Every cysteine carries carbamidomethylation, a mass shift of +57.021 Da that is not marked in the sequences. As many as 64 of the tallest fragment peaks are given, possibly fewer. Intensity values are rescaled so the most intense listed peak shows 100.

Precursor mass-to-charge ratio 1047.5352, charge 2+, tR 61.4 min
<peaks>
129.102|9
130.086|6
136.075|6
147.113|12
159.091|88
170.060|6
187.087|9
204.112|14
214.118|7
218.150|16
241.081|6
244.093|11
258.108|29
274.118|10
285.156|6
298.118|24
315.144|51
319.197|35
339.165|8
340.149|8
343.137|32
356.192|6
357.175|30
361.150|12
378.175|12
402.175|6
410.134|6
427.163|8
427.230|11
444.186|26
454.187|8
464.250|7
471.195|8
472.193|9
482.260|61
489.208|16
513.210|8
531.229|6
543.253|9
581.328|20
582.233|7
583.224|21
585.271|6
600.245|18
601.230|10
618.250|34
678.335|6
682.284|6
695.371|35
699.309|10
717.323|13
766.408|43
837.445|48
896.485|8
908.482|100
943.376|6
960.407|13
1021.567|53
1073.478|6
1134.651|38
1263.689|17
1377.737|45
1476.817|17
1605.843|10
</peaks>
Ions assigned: y1 +K 147.113, y2 +A 218.150, y3 +T 319.197, y4 +Y 482.260, y5 +V 581.328, y6 +N 695.371, y7 +A 766.408, y8 +A 837.445, y9 +A 908.482, y10 +I 1021.567, y11 +L 1134.651, y12 +E 1263.689, y13 +N 1377.737, y15 +EV 1605.843, b3 +SSW 361.150, b4 +Q 489.208, b5 +E 618.250, b6 +V 717.323, b8 +NE 960.407, y1-H2O 129.102, y1-NH3 130.086, y4-H2O 464.250, b3-H2O 343.137, b4-H2O 471.195, b5-H2O 600.245, b5-NH3 601.230, b6-H2O 699.309, b8-NH3 943.376, int VN 214.118, int NE 244.093, int QE 258.108, int SW 274.118, int ANV 285.156, int WQ 315.144, int QEV-H2O 339.165, int AANV 356.192, int QEV 357.175, int SWQ 402.175, int WQE 444.186, int WQEV 543.253, Imm-Y 136.075, Imm-W 159.091
Proposed peptide: SSWQEVNELIAAANVYTAK - near certain
PTMs: none
Molecular formula: C93H144N24O31
Theoretical neutral mass: 2093.0429 Da
Error: +6.2 ppm
Share of listed intensity explained: 83%
Bond coverage: 16 of 18
Measured neutral mass: 2093.056 Da
Stretches of unproven order: S1-W3

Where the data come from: Enzyme: trypsin. MS2 spectra: HCD, acquired on Q Exactive.